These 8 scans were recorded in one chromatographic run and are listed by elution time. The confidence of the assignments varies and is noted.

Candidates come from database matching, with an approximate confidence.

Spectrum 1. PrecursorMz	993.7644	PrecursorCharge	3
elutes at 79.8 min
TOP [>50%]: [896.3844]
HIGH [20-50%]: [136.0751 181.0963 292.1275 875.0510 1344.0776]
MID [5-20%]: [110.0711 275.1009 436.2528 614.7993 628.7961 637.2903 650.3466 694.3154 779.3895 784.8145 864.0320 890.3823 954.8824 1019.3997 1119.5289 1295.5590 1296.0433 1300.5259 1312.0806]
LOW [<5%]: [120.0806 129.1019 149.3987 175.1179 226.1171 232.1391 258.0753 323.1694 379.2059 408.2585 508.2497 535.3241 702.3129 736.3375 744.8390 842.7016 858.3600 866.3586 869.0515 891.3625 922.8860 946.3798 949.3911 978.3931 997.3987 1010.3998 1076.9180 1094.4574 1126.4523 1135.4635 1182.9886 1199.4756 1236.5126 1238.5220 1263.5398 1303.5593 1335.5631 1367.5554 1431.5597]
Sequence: YQPPQIVDEPQDHMTW[Oxidation]MNDEEFGR isolated at M+1 (70%); YQPPQIVDEPQDHMTWM[Oxidation]NDEEFGR isolated at M+1 (25%)
Labelled peaks (first sequence): 896.3844 (y22^3+) | 136.0751 (immonium Y) | 292.1275 (b2) | 1344.0776 (y22^2+) | 650.3466 (int(PPQIVD)) | 864.0320 (y21^3+) | 954.8824 (y15^2+) | 275.1009 (b2-17) | 637.2903 (y5) | 1295.5590 (y21^2+) | 436.2528 (int(PPQI)) | 1300.5259 (y10) | 1019.3997 (y16^2+) | 110.0711 (immonium H) | 784.8145 (y12^2+) | 1076.9180 (y17^2+) | 1126.4523 (y18^2+) | 323.1694 (int(QPP)) | 1182.9886 (y19^2+) | 379.2059 (y3) | 1199.4756 (y9) | 1010.3998 (y16-18^2+) | 1335.5631 (y22-17^2+) | 866.3586 (y7) | 535.3241 (int(PPQIV)) | 1431.5597 (y11) | 175.1179 (y1) | 232.1391 (y2) | 508.2497 (y4) | 997.3987 (y8) | 120.0806 (immonium F)

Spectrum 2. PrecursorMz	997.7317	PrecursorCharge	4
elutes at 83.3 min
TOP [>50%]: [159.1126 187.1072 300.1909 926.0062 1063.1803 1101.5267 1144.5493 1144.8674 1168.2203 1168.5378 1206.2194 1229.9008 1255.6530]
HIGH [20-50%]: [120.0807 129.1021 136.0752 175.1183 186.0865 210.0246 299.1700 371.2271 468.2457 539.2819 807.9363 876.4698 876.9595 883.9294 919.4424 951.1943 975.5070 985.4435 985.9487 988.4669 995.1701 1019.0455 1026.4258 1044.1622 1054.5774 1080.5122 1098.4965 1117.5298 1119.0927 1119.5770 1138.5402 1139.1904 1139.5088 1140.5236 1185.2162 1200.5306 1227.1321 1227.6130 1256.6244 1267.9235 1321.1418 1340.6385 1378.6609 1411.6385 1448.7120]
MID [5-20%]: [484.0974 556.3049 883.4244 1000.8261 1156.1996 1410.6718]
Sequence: SVLANAEDGM[Oxidation]GGLDMGSEEASVVHRPVVAEESLASSITR isolated at M+1 (80%); SVLANAEDGMGGLDM[Oxidation]GSEEASVVHRPVVAEESLASSITR isolated at M+1 (20%)
Labelled peaks (first sequence): 300.1909 (b3) | 187.1072 (b2) | 1101.5267 (y32^3+) | 1063.1803 (y31^3+) | 1255.6530 (y24^2+) | 159.1126 (a2) | 1168.2203 (y34^3+) | 1229.9008 (y36^3+) | 926.0062 (y17^2+) | 1206.2194 (y35^3+) | 1144.5493 (y33^3+) | 876.4698 (y16^2+) | 995.1701 (y29^3+) | 175.1183 (y1) | 1054.5774 (y20^2+) | 1227.1321 (y23^2+) | 371.2271 (b4) | 1019.0455 (y19^2+) | 468.2457 (b5-17) | 186.0865 (int(AN)) | 807.9363 (y15^2+) | 1321.1418 (y25^2+) | 299.1700 (int(LAN)) | 1378.6609 (y26^2+) | 1119.0927 (y21^2+) | 1044.1622 (y30^3+) | 539.2819 (b6-17) | 919.4424 (y26^3+) | 556.3049 (b6)

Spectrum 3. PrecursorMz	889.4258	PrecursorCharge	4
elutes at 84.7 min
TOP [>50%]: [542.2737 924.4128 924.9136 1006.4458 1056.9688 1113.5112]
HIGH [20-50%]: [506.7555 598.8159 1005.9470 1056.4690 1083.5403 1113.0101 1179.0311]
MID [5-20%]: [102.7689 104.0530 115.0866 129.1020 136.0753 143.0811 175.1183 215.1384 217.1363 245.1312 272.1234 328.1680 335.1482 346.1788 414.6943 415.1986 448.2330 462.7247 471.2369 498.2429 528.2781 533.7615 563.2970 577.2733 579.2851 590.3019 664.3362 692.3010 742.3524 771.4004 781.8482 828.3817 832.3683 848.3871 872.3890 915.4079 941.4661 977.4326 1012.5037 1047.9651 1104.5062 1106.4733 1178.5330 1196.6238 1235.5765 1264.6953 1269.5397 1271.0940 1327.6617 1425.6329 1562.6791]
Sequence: AAEANKENLAALMITYPSTHGVYEEGVDEIC[Carbamidomethyl]R isolated at M+3 (99%)
Molecular formula: C152H239N41O53S2; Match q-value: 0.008
Labelled peaks: 924.9136 (y16^2+ M+1) | 542.2737 (b11^2+) | 924.4128 (y16^2+) | 1056.9688 (y18^2+ M+1) | 1113.5112 (y19^2+ M+1) | 1006.4458 (y17^2+ M+1) | 506.7555 (b10^2+) | 1056.4690 (y18^2+) | 1083.5403 (b11) | 598.8159 (b12^2+) | 1179.0311 (y20^2+ M+1) | 1005.9470 (y17^2+) | 1113.0101 (y19^2+) | 692.3010 (y5) | 471.2369 (b9^2+) | 1269.5397 (y10) | 848.3871 (y7) | 577.2733 (y4) | 1178.5330 (y20^2+) | 1425.6329 (y12) | 533.7615 (b11-17^2+) | 1196.6238 (b12) | 143.0811 (b2) | 217.1363 (int(LM-28)) | 104.0530 (immonium M) | 828.3817 (b8) | 498.2429 (b10-17^2+) | 328.1680 (int(MIT-18)) | 1012.5037 (b10) | 136.0753 (immonium Y) | 245.1312 (int(LM)) | 977.4326 (y8) | 941.4661 (b9) | 781.8482 (y13^2+) | 175.1183 (y1) | 448.2330 (y3) | 462.7247 (b9-17^2+) | 1104.5062 (y19-17^2+) | 579.2851 (int(PSTHGV)) | 272.1234 (b3) | 1106.4733 (y9) | 664.3362 (b13^2+) | 915.4079 (y16-18^2+) | 115.0866 (a2) | 215.1384 (int(IT)) | 832.3683 (y14^2+) | 346.1788 (int(MIT)) | 590.3019 (b12-17^2+) | 335.1482 (y2) | 1562.6791 (y13) | 415.1986 (b8^2+ M+1) | 771.4004 (b15^2+) | 414.6943 (b8^2+) | 1327.6617 (b13)

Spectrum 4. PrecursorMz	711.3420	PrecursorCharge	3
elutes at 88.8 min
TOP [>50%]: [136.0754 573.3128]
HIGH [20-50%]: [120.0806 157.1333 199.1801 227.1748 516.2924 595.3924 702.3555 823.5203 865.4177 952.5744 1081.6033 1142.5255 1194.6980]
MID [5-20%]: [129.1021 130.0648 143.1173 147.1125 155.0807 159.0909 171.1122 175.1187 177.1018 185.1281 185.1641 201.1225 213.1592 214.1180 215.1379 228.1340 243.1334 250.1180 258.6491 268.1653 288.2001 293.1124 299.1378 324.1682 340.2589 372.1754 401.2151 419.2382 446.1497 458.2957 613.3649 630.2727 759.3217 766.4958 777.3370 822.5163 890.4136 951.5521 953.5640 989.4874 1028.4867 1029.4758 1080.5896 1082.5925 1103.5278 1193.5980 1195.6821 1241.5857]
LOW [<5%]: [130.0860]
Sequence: IASGGEDFLVNYYEGPPFR isolated at M+1 (99%)
Molecular formula: C99H139N23O30; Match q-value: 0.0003
Labelled peaks: 136.0754 (immonium Y) | 573.3128 (y5) | 702.3555 (y6) | 865.4177 (y7) | 1142.5255 (y9) | 120.0806 (immonium F) | 516.2924 (y4) | 157.1333 (a2) | 185.1641 (int(LV-28)) | 777.3370 (b8) | 185.1281 (b2) | 175.1187 (y1) | 1028.4867 (y8) | 759.3217 (b8-18) | 1241.5857 (y10) | 890.4136 (b9) | 213.1592 (int(LV)) | 419.2382 (y3) | 258.6491 (y4^2+) | 214.1180 (int(VN)) | 630.2727 (b7) | 293.1124 (int(YE)) | 1103.5278 (b11) | 989.4874 (b10) | 155.0807 (int(GP))

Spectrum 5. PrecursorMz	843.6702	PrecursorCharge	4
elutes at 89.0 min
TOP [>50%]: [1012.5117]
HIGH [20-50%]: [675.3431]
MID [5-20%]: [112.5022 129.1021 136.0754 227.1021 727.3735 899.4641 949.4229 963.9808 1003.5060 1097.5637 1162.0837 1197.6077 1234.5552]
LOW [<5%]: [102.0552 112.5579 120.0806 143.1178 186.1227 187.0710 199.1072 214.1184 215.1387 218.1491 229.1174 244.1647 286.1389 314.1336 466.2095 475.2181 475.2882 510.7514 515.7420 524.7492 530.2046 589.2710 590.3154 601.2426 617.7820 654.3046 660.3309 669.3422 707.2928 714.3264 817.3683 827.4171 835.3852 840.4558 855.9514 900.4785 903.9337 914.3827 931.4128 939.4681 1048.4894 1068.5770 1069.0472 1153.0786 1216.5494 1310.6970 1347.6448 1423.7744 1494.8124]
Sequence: ELKEDGYNVEGLPESSEALIEEVIHDKEAK isolated at M+1 (99%)
Molecular formula: C146H232N36O55; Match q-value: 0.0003
Labelled peaks: 1012.5117 (y18^2+) | 675.3431 (y18^3+) | 1097.5637 (y20^2+) | 1162.0837 (y21^2+) | 899.4641 (y16^2+) | 949.4229 (b8) | 1234.5552 (b11) | 136.0754 (immonium Y) | 1197.6077 (y10) | 129.1021 (y1-18) | 227.1021 (int(PE)) | 1003.5060 (y18-18^2+) | 963.9808 (y17^2+) | 727.3735 (y6) | 475.2882 (y4) | 617.7820 (b11^2+) | 102.0552 (a1) | 931.4128 (b8-18) | 1310.6970 (y11) | 1347.6448 (b12) | 475.2181 (b8^2+) | 840.4558 (y7) | 1153.0786 (y21-18^2+) | 199.1072 (int(PE-28)) | 314.1336 (int(PES)) | 817.3683 (b7-18) | 1069.0472 (y19^2+) | 218.1491 (y2) | 524.7492 (b9^2+) | 215.1387 (a2) | 286.1389 (int(VEG)) | 855.9514 (y15^2+) | 590.3154 (y5) | 1048.4894 (b9) | 835.3852 (b7) | 601.2426 (int(PESSEA)) | 515.7420 (b9-18^2+) | 187.0710 (int(EG)) | 229.1174 (int(VE)) | 1423.7744 (y12) | 466.2095 (b8-18^2+) | 654.3046 (b6-18) | 186.1227 (int(NV-28)) | 214.1184 (int(NV)) | 1068.5770 (y9) | 1494.8124 (y13) | 589.2710 (b10^2+) | 530.2046 (int(PESSE))

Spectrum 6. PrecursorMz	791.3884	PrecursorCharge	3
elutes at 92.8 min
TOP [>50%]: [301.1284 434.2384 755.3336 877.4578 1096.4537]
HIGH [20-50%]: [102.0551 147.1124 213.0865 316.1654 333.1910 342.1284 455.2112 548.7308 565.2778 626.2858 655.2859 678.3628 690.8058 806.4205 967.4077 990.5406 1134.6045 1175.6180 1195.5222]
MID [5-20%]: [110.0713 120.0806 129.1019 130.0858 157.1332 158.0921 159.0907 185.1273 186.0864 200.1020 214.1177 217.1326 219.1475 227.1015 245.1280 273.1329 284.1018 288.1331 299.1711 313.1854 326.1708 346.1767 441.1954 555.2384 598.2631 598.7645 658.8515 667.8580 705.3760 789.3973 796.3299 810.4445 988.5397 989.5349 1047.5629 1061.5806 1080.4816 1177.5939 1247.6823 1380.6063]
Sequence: YHPEVEPDEVNALAQLMTWK isolated at M+2 (99%)
Molecular formula: C107H160N26O33S; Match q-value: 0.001
Labelled peaks: 877.4578 (y7) | 1096.4537 (b9) | 301.1284 (b2) | 755.3336 (b6) | 434.2384 (y3) | 990.5406 (y8) | 565.2778 (y4) | 342.1284 (int(EPD)) | 333.1910 (y2) | 455.2112 (int(PEVE)) | 690.8058 (b12^2+) | 806.4205 (y6) | 147.1124 (y1) | 548.7308 (b9^2+) | 678.3628 (y5) | 1175.6180 (y10) | 213.0865 (int(PD)) | 102.0551 (immonium E) | 1195.5222 (b10) | 626.2858 (b5) | 967.4077 (b8) | 316.1654 (y2-17) | 655.2859 (b11^2+) | 1061.5806 (y9) | 214.1177 (int(VN)) | 158.0921 (int(NA-28)) | 186.0864 (int(NA)) | 227.1015 (int(PE)) | 313.1854 (int(LAQ)) | 789.3973 (y6-17) | 1380.6063 (b12) | 326.1708 (int(PEV)) | 598.7645 (b10^2+ M+1) | 200.1020 (int(AQ)) | 598.2631 (b10^2+) | 299.1711 (int(NAL)) | 555.2384 (int(PDEVN)) | 130.0858 (y1-17) | 159.0907 (immonium W) | 346.1767 (int(LMT)) | 273.1329 (a2) | 185.1273 (int(AL)) | 129.1019 (y1-18) | 157.1332 (int(AL-28)) | 110.0713 (immonium H) | 441.1954 (int(VEPD)) | 288.1331 (int(TW))

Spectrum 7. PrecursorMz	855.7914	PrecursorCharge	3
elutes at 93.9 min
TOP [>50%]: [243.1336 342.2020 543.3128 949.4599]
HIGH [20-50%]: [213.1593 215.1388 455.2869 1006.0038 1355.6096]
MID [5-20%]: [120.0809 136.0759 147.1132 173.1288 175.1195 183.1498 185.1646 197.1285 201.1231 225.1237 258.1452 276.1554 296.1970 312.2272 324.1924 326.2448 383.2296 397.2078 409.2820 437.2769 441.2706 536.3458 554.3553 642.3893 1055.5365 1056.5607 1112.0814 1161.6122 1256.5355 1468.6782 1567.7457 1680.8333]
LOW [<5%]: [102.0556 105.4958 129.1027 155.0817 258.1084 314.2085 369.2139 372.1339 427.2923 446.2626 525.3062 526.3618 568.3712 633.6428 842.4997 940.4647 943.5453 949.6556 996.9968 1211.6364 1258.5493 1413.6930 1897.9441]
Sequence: ELVIVLPNC[Carbamidomethyl]LSDHMTSLVPGIEK isolated at M+1 (99%)
Molecular formula: C113H190N28O35S2; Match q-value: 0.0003
Labelled peaks: 543.3128 (y5) | 949.4599 (y17^2+) | 243.1336 (b2) | 342.2020 (b3) | 215.1388 (a2) | 1006.0038 (y18^2+) | 213.1593 (int(LV)) | 455.2869 (b4) | 1055.5365 (y19^2+) | 185.1646 (int(LV-28)) | 437.2769 (b4-18) | 324.1924 (b3-18) | 554.3553 (b5) | 397.2078 (int(PGIE)) | 1112.0814 (y20^2+) | 312.2272 (int(VIV)) | 276.1554 (y2) | 201.1231 (int(LS)) | 225.1237 (b2-18) | 147.1132 (y1) | 536.3458 (b5-18) | 173.1288 (int(LS-28)) | 258.1452 (y2-18) | 197.1285 (int(VP)) | 326.2448 (int(LVI)) | 1161.6122 (y21^2+) | 1211.6364 (y11) | 940.4647 (y17-18^2+) | 1413.6930 (y13) | 155.0817 (int(PG)) | 129.1027 (y1-18) | 372.1339 (int(PNC[Carbamidomethyl])) | 943.5453 (y9) | 427.2923 (a4) | 102.0556 (a1) | 314.2085 (a3) | 525.3062 (y5-18) | 526.3618 (a5) | 996.9968 (y18-18^2+) | 842.4997 (y8) | 446.2626 (y4)

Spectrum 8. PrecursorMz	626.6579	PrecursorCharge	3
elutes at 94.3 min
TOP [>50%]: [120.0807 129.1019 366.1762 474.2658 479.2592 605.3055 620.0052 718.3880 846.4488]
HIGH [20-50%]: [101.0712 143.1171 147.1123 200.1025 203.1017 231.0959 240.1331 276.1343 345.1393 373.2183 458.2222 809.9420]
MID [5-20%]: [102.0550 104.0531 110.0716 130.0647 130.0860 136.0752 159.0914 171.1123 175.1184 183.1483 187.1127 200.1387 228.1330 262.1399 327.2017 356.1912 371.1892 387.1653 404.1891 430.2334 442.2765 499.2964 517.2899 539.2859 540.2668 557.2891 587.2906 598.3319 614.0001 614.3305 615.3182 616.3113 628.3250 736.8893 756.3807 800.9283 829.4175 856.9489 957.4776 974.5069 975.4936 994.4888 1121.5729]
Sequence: TENLVAQFQQLMTPTR isolated at M+1 (99%)
Molecular formula: C81H133N23O26S; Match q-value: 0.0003
Labelled peaks: 605.3055 (y5) | 120.0807 (immonium F) | 718.3880 (y6) | 474.2658 (y4) | 846.4488 (y7) | 373.2183 (y3) | 345.1393 (b3) | 458.2222 (b4) | 101.0712 (immonium Q) | 231.0959 (b2) | 203.1017 (a2) | 276.1343 (int(QF)) | 143.1171 (int(VA-28)) | 200.1025 (int(AQ)) | 557.2891 (b5) | 200.1387 (int(NL-28)) | 175.1184 (y1) | 171.1123 (int(VA)) | 974.5069 (y8) | 404.1891 (int(QFQ)) | 228.1330 (int(NL)) | 1121.5729 (y9) | 327.2017 (int(NLV)) | 628.3250 (b6) | 957.4776 (y8-17) | 356.1912 (y3-17) | 104.0531 (immonium M) | 756.3807 (b7) | 539.2859 (b5-18) | 102.0550 (immonium E) | 187.1127 (y3^2+) | 829.4175 (y7-17) | 616.3113 (y10-18^2+) | 540.2668 (b5-17) | 587.2906 (y5-18)

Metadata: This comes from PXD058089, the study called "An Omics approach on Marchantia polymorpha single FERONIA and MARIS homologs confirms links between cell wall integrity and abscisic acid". Organism of origin: Marchantia polymorpha. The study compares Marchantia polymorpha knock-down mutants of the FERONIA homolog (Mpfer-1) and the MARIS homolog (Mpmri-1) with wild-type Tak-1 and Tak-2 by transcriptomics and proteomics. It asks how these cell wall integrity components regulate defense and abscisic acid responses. Conditions of this sample: run type: fraction series; material: thallus with rhizoids; pooled conditions: Tak-1, Tak-2, Mpfer-1, Mpmri-1; extract: strong cation exchange fractionation; fraction: SCX fraction 8. The enzyme used for digestion was trypsin. Precursors were fragmented using HCD; instrument: Q Exactive Plus.